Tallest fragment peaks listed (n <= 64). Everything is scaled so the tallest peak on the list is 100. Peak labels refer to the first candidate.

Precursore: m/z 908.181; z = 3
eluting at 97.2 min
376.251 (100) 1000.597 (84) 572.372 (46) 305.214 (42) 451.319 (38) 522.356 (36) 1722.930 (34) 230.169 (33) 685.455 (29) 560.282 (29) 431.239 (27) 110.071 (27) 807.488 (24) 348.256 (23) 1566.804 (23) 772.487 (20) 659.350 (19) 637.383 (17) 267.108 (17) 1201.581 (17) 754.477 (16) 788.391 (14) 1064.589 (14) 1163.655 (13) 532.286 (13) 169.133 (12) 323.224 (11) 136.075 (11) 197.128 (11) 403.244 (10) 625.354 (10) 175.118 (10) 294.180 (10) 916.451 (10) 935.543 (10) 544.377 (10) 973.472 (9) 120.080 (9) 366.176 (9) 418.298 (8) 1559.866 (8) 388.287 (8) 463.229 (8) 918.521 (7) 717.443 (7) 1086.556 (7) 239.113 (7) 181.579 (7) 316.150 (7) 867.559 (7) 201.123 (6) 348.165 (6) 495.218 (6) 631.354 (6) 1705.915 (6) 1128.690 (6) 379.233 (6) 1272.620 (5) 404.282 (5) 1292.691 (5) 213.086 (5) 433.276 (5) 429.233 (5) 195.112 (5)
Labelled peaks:
* 110.071 = imm. H
* 169.133 = int PV-CO
* 195.112 = int PP
* 197.128 = int PV
* 201.123 = int LS
* 213.086 = int DP
* 239.113 = int HE-CO
* 267.108 = int HE
* 294.180 = int PPV
* 305.214 = cleaved tag
* 316.150 = int SID
* 348.165 = int VHE-H2O
* 348.256 = a1
* 366.176 = int VHE
* 376.251 = b1
* 429.233 = int LSID
* 431.239 = int PPVH
* 451.319 = y1
* 463.229 = int PVHE
* 495.218 = int HEVE
* 522.356 = y2
* 544.377 = a3
* 560.282 = int PPVHE
* 572.372 = b3
* 625.354 = int PVLSID
* 637.383 = y3
* 659.350 = int PPVHEV
* 685.455 = b4
* 754.477 = b5-H2O
* 772.487 = b5
* 807.488 = y5
* 867.559 = b6-H2O
* 918.521 = y6-NH3
* 935.543 = y6
* 1000.597 = b7
* 1064.589 = y7
* 1163.655 = y8
* 1292.691 = y9
* 1559.866 = b12
* 1705.915 = y13-NH3
* 1722.930 = y13
Shortlist: {"[TMTpro]-APVLSIDPPVHEVEQGIDAK[TMTpro]": "very strong, 99%"}
Backbone bonds with an ion: 13 of 19 | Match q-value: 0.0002 | Measured neutral mass: 2721.521 Da | Residues whose order the peaks leave open: P2-V3, I6-D7, P8-H11, G16-I17

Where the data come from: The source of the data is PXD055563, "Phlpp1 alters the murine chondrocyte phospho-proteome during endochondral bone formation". organism=Mus musculus. Experimental condition: material: chondrocytes; extract: total protein (unenriched); fraction: 01. The protease here was trypsin. Instrument | Orbitrap Fusion Lumos.